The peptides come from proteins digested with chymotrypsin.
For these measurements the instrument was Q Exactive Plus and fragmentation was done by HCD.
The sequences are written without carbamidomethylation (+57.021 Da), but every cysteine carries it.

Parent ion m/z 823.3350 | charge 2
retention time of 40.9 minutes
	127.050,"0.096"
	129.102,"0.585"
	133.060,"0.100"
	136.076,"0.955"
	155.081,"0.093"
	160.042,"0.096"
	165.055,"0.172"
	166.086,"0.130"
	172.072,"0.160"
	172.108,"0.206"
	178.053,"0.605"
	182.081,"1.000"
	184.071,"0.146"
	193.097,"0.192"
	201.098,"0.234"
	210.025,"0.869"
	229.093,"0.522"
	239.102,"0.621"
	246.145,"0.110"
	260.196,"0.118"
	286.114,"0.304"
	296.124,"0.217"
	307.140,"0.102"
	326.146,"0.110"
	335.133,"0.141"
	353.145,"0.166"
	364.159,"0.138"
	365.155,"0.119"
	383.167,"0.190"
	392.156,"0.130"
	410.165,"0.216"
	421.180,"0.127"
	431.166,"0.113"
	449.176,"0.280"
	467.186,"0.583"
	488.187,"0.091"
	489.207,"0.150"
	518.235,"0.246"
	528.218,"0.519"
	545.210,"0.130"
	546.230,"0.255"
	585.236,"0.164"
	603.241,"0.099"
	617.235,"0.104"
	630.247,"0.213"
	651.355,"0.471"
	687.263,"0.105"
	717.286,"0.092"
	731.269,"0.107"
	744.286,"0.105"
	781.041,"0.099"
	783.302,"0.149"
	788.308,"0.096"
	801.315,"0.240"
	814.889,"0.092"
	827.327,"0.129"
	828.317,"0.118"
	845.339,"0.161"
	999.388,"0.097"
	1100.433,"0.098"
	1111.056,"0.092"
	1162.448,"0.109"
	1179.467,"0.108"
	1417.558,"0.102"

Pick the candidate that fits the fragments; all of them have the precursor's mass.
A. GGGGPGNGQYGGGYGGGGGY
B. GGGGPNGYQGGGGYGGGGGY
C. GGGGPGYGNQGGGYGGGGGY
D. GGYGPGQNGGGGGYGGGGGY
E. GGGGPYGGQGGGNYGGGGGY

Selected: C, GGGGPGYGNQGGGYGGGGGY.

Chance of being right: 99%
Ion assignments:
immonium Y: 136.076
internal-GP: 155.081
b3: 172.072
y1: 182.081
a4: 201.098
b4: 229.093
y2: 239.102
y3: 296.124
b5: 326.146
y4-H2O: 335.133
y4: 353.145
b6-H2O: 365.155
b6: 383.167
internal-GYGN: 392.156
y5: 410.165
y6: 467.186
internal-PGYGN: 489.207
a7: 518.235
b7-H2O: 528.218
b7: 546.230
b8-H2O: 585.236
b8: 603.241
y7: 630.247
y8: 687.263
b9: 717.286
y9: 744.286
y10: 801.315
b10-H2O: 827.327
b10-NH3: 828.317
b10: 845.339
b13-NH3: 999.388
y13: 1100.433
b14-NH3: 1162.448
b14: 1179.467
y16: 1417.558